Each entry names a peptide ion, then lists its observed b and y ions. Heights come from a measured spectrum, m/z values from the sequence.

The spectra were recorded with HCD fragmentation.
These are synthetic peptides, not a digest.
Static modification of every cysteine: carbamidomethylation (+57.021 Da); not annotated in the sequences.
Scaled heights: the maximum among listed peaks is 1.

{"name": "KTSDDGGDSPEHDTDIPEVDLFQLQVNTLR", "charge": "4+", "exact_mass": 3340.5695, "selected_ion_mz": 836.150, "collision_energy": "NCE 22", "mz": [175.119,288.203,365.714,389.251,422.256,486.285,503.294,559.819,589.915,602.362,616.362,632.929,665.952,671.263,673.875,704.294,730.421,741.989,776.306,779.300,791.012,833.698,835.842,843.505,871.393,914.079,932.454,947.102,948.890,970.797,971.563,998.424,1018.799,1055.938,1112.480,1118.632,1186.014,1250.043,1306.585,1370.615], "relInt": [0.170,0.107,0.052,0.169,0.123,0.134,0.492,0.187,0.016,0.513,0.061,0.034,0.056,0.018,0.033,0.141,0.815,0.254,0.042,0.123,0.304,0.133,1.000,0.628,0.278,0.084,0.026,0.161,0.176,0.016,0.419,0.209,0.065,0.923,0.722,0.207,0.242,0.305,0.072,0.048], "label": ["y1","y2","y6++","y3","y7++","y8++","y4","y9++","b17+++","y5","y10++","b18+++","b19+++","b13++","y11++","b20+++","y6","b21+++","b8","b15++","b22+++","b23+++","b16++","y7","b24+++","b25+++","y25+++","b26+++","b18++","y26+++","y8","b19++","b28+++","b20++","b21++","y9","b22++","b23++","b24++","b25++"]}

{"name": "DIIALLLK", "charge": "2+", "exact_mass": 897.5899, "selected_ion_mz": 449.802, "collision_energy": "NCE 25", "mz": [147.113,229.118,260.197,335.747,342.202,373.281,392.289,413.239,486.365,526.324,557.402,639.408,670.486], "relInt": [0.058,0.305,0.073,0.040,0.046,0.048,0.011,0.034,0.076,0.032,0.340,0.019,1.000], "label": ["y1","b2","y2","y6++","b3","y3","y7++","b4","y4","b5","y5","b6","y6"]}

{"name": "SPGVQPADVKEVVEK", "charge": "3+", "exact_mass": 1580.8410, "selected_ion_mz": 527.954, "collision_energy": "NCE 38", "mz": [147.113,185.092,242.114,276.155,341.182,366.219,375.224,415.753,469.241,474.292,508.785,557.311,603.335,604.320,699.385,731.430,752.357,830.498,945.525,1016.562,1113.615], "relInt": [1.000,0.609,0.438,0.438,0.177,0.260,0.277,0.416,0.164,0.207,0.120,0.967,0.589,0.189,0.151,0.434,0.082,0.172,0.228,0.084,0.458], "label": ["y1","b2","b3","y2","b4","y6++","y3","y7++","b5","y4","y9++","y10++","y5","b12++","y13++","y6","b8","y7","y8","y9","y10"]}

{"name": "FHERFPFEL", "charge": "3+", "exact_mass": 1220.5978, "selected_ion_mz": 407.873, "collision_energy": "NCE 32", "mz": [132.102,285.135,285.643,359.177,407.703,414.177,481.238,570.278,717.347,814.399,961.468], "relInt": [0.793,0.508,0.392,0.930,1.000,0.083,0.145,0.370,0.678,0.074,0.169], "label": ["y1","b2","b4++","b5++","b6++","b3","b7++","b4","b5","b6","b7"]}

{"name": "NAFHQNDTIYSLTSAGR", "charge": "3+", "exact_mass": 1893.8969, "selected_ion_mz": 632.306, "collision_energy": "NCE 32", "mz": [175.119,186.087,232.140,246.132,302.674,303.178,333.156,356.662,390.210,414.175,427.722,464.699,470.215,491.257,521.241,598.273,602.773,604.341,646.289,691.373,712.316,827.343,854.437,928.391,967.521,1041.475,1068.568,1204.538,1291.570,1425.697], "relInt": [0.084,0.072,0.059,0.009,0.013,0.136,0.025,0.006,0.407,0.084,0.024,0.184,0.078,1.000,0.026,0.099,0.009,0.433,0.015,0.810,0.045,0.149,0.783,0.384,0.068,0.219,0.008,0.028,0.010,0.004], "label": ["y1","b2","y2","y5++","y6++","y3","b3","b6++","y4","b7++","y8++","b8++","b4","y5","b9++","b5","b10++","y6","b11++","y7","b6","b7","y8","b8","y9","b9","y10","b10","b11","y13"]}

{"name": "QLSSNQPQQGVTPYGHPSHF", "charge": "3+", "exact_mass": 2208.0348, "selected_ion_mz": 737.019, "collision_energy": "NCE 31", "mz": [242.150,471.217,487.230,521.741,624.289,658.315,681.310,776.371,844.374,941.426,1042.474,1198.564], "relInt": [0.260,0.354,0.660,0.166,0.187,0.235,0.283,0.345,0.190,1.000,0.498,0.215], "label": ["b2","y8++","y4","y9++","y5","b6","y6","y14++","y7","y8","y9","y11"]}

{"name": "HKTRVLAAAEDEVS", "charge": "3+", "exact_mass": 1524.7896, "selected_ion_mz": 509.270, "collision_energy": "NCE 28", "mz": [106.050,205.118,266.161,367.209,368.235,403.753,439.272,474.791,539.312,596.825,622.378,661.347,710.881,735.462,806.500,877.537,948.574,1077.616,1192.643,1321.686], "relInt": [0.093,0.043,0.014,0.002,0.002,0.006,0.021,0.053,0.098,0.321,0.001,1.000,0.099,0.006,0.006,0.006,0.006,0.003,0.004,0.005], "label": ["y1","y2","b2","b3","b6++","b7++","b8++","b9++","b10++","b11++","b5","b12++","b13++","b6","b7","b8","b9","b10","b11","b12"]}

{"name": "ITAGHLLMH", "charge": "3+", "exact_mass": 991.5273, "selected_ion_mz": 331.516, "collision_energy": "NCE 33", "mz": [156.077,215.139,287.117,325.676,343.198,354.187,389.705,400.201,480.257,513.285,593.341,707.366], "relInt": [1.000,0.021,0.105,0.072,0.045,0.046,0.020,0.053,0.042,0.043,0.021,0.012], "label": ["y1","b2","y2","y5++","b4","y6++","y7++","y3","b5","y4","b6","y6"]}

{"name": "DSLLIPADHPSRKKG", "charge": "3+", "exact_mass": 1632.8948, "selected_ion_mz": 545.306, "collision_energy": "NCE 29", "mz": [203.066,204.134,316.150,405.241,429.234,462.754,498.273,546.799,603.341,659.883,672.415,716.425,809.474,1092.591], "relInt": [0.065,0.166,0.138,0.064,0.100,0.017,0.043,1.000,0.494,0.305,0.054,0.113,0.050,0.034], "label": ["b2","y2","b3","y7++","b4","y8++","y9++","y10++","y11++","y12++","y6","y13++","y7","y10"]}